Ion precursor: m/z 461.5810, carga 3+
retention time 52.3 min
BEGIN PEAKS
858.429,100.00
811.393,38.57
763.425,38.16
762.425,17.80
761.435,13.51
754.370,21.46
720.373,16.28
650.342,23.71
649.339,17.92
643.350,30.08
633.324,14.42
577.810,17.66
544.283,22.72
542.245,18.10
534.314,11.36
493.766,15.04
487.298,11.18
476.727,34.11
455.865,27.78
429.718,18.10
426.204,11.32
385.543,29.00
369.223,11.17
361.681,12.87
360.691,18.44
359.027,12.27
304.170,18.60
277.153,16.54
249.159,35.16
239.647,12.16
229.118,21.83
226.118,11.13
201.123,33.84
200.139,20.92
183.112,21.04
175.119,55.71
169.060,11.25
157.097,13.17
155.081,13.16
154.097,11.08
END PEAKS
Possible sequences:
#1 IDPAKPQTELDR - probable
Formula: C59H99N17O21
Bonds covered: 5 of 11
Organism: Ruegeria pomeroyi
Assigned peaks:
mz,ion
175.119,y(1)
633.324,y(5)
858.429,y(7)
429.718,y(7)(2+)
493.766,y(8)(2+)
577.810,y(10)(2+)
385.543,y(10)(3+)
229.118,b(2)
201.123,a(2)

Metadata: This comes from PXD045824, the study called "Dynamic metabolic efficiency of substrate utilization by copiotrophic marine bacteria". Species in the dataset: Alteromonas macleodii and Ruegeria pomeroyi DSS-3. The sample: strain: DSS-3; material: cells; medium: acetate. The protein sample was treated with trypsin for digestion. The peptides were measured on Orbitrap Fusion.